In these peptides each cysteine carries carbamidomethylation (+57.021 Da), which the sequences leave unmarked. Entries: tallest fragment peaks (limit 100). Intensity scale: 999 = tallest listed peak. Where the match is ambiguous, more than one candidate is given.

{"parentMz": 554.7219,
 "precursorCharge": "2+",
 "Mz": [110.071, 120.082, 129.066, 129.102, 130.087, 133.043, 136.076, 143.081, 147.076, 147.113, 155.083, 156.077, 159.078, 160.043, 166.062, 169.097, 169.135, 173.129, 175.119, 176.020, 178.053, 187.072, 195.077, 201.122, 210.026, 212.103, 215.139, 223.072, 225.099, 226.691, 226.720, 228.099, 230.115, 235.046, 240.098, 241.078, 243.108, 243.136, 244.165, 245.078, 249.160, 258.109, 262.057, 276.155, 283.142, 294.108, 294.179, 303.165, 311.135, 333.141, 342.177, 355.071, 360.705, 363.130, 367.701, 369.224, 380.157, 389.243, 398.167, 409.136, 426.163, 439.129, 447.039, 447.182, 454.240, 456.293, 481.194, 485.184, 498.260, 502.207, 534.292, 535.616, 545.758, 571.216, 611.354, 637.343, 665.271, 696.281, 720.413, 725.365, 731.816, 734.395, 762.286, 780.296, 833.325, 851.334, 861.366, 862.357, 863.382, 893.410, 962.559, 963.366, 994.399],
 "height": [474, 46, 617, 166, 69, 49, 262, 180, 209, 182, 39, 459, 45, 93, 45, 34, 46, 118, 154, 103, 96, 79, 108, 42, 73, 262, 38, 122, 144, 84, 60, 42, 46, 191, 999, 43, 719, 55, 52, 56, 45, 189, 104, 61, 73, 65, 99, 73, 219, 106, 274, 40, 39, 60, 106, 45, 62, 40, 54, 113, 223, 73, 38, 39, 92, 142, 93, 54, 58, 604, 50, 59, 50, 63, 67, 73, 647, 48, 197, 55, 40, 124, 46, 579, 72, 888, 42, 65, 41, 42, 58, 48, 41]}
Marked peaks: {"y1": 156.077, "y2": 243.108, "y3": 342.177, "y4": 502.207, "y5": 665.271, "y5^2": 333.141, "y6": 780.296, "y7": 851.334, "b2": 258.109, "y2-18": 225.099, "y6-18": 762.286, "y7-18": 833.325, "y8-18^2": 481.194, "b2-18": 240.098, "b3-18": 311.135, "a2": 230.115, "internal-AD-28": 159.078, "internal-AD": 187.072, "internal-DYC": 439.129, "imm(H)": 110.071, "imm(C(cam))": 133.043, "imm(Y)": 136.076}
Assignment: EQADYCVSH (very high)
Chemical formula: C45H65N13O18S | Matched intensity: 53% | Cleavages seen: 7 of 8 | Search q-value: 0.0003 | Protein: Spectrin alpha chain, non-erythrocytic 1 (SPTAN1, Q13813) | Location: 2436-2444 | Species: Homo sapiens | Observed mass: 1107.429 Da | Termini: one end was not made by the enzyme | Order not shown by the fragments: E1-Q2

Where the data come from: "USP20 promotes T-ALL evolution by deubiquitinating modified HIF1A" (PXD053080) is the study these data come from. The origin of the sample is Homo sapiens. Recorded for this sample: material: cell lysate immunoprecipitate; genotype: USP20-Flag overexpression; treatment: anti-Flag (USP20-Flag) pull-down. The proteins were cleaved with trypsin. Source instrument: Orbitrap Exploris 480. Fragments with a clear isotope pattern were recalculated as singly charged ions.